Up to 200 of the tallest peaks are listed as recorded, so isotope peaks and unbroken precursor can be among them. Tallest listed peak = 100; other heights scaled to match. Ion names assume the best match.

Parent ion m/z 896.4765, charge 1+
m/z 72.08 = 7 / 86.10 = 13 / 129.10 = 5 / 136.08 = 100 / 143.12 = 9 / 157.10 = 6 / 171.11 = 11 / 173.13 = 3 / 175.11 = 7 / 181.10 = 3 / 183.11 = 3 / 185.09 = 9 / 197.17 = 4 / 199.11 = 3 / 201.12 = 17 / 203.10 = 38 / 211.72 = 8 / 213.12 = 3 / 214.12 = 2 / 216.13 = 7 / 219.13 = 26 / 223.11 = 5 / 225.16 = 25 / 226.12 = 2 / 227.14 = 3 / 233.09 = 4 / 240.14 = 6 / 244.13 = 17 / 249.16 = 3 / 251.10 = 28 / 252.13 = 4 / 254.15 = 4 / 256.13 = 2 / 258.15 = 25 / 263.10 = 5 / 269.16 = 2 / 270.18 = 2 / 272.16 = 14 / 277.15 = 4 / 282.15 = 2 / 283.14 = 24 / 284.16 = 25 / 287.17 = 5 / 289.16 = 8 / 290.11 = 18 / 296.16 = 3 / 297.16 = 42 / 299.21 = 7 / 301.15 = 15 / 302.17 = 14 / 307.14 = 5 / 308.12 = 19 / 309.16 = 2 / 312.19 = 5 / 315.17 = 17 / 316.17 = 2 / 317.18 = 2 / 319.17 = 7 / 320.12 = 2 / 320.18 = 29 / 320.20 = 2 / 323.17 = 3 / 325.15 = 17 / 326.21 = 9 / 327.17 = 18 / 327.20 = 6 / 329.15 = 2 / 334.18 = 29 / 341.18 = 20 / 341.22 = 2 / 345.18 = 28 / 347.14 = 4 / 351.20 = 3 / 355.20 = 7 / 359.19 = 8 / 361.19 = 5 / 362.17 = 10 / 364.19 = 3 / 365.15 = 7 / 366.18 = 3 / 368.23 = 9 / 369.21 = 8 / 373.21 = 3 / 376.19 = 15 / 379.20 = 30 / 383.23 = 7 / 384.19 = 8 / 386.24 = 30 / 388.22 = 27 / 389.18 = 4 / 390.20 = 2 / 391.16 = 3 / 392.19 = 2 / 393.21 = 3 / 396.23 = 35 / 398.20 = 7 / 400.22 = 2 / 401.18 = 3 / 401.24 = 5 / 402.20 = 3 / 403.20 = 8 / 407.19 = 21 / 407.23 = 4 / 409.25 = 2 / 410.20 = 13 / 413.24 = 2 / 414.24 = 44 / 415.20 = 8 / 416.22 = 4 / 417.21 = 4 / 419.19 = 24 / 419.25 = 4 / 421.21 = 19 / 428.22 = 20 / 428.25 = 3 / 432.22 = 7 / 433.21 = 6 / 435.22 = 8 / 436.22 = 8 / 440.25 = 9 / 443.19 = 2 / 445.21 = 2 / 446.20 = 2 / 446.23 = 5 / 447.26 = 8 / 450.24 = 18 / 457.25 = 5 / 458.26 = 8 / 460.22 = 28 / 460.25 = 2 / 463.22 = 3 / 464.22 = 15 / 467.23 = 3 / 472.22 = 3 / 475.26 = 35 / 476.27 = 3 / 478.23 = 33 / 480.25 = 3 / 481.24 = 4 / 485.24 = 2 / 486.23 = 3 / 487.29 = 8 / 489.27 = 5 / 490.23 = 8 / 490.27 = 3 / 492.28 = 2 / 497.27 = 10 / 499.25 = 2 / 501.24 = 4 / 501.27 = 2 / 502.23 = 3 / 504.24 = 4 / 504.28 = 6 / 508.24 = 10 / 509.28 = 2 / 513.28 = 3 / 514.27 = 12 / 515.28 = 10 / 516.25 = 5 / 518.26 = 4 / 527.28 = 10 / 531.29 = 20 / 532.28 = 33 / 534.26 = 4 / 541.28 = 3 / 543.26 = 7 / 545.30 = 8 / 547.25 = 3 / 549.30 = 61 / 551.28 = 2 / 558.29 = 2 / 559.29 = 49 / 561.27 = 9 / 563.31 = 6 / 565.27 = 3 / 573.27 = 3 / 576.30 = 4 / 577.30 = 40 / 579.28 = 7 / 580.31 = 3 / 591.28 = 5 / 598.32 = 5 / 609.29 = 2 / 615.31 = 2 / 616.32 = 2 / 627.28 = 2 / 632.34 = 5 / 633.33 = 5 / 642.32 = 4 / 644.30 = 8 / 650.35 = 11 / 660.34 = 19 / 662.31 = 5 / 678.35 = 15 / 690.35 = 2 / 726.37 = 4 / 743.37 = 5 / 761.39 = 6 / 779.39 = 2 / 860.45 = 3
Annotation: y2 +TV = 219.13; y3 +T = 320.18; y4 +V = 419.25; y5 +G = 476.27; y6 +S = 563.31; y7 +Y = 726.37; b2 +GL = 171.11; b3 +Y = 334.18; b4 +S = 421.21; b5 +G = 478.23; b6 +V = 577.30; b7 +T = 678.35; b8 +T = 779.39; y2-H2O = 201.12; y3-H2O = 302.17; y4-H2O = 401.24; y5-H2O = 458.26; y6-H2O = 545.30; b4-H2O = 403.20; b5-H2O = 460.22; b6-H2O = 559.29; b7-H2O = 660.34; b8-H2O = 761.39; a2 = 143.12; a4 = 393.21; a5 = 450.24; a6 = 549.30; a7 = 650.35; SGV-H2O internal = 226.12; GVT-H2O internal = 240.14; SGV internal = 244.13; GVT internal = 258.15; YSG-H2O internal = 290.11; YSG internal = 308.12; SGVT internal = 345.18; GVTT internal = 359.19; LYS internal = 364.19; YSGV internal = 407.19; imm(V) = 72.08; imm(L/I) = 86.10; imm(Y) = 136.08
Rank 1: GLYSGVTTV (almost certain)
Modified residues: none
Elemental formula: C40H65N9O14
Mass error: +4.6 ppm
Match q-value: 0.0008
Protein match: Ribonucleoside-diphosphate reductase large subunit (RRM1, P23921)
Organism: Homo sapiens
Measured neutral mass: 895.469 Da
Residues the ladder does not order: G1-L2

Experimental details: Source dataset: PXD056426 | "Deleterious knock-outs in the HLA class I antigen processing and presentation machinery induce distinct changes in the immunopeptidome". Organism of origin: Homo sapiens. Digestion: none; peptides measured without protease treatment. The fragmentation method was HCD, and the measurements were made on Q Exactive HF.